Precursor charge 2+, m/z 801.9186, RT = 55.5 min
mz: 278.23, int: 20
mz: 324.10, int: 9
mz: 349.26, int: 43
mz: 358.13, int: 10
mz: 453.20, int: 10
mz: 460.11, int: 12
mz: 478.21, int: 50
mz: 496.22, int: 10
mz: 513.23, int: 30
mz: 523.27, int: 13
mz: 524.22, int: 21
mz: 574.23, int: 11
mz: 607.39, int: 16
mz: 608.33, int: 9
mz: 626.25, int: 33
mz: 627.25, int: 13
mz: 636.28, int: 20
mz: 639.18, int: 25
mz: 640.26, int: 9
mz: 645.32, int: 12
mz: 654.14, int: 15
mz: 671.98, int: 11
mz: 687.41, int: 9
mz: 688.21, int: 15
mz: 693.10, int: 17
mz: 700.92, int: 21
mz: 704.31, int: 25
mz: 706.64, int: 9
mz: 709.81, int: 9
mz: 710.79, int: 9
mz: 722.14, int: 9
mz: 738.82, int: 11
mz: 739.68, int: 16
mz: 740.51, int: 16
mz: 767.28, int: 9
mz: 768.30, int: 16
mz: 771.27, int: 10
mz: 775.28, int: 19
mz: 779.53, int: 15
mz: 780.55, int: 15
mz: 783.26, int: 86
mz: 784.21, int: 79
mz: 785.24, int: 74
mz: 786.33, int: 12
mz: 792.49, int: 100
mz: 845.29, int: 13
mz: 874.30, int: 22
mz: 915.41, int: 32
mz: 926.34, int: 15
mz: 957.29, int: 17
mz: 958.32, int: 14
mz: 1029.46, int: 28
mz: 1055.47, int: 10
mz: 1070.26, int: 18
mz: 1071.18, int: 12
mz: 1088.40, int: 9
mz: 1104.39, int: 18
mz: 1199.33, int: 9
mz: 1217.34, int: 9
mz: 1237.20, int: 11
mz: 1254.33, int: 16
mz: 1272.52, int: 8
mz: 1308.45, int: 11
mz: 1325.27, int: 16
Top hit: AIEFLNNPPEEAPR[+6.0201]
Confidence in the match: 0.99
Modified residues: a heavy SILAC label on R14
Elemental formula: C65[13C]6H109N19O23
Theoretical neutral mass: 1601.8145 Da
Error: +5.1 ppm
Matched intensity: 28%
Cleavages seen: 9 of 13
Neutral mass: 1601.823 Da
Order not shown by the fragments: A1-I2, F4-L5, N7-P8, P13-R14
Ions assigned:
  278.23 y2
  349.26 y3
  478.21 y4
  574.23 b5
  607.39 y5
  645.32 y11 2+
  688.21 b6
  704.31 y6
  709.81 y12 2+
  792.49 precursor-H2O 2+
  915.41 y8
  1029.46 y9

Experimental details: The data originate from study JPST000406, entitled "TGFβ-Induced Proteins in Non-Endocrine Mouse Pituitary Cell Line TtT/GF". Organism: Mus musculus. Sample details: strain: TtT/GF; material: cultured cells; silac mix: vehicle (light) and SB431542 TGFβ receptor I inhibitor (heavy); fraction: fraction 2. Proteolysis: trypsin. Note that the instrument was LTQ Orbitrap. The fragment scans are low resolution (about ±0.5 m/z).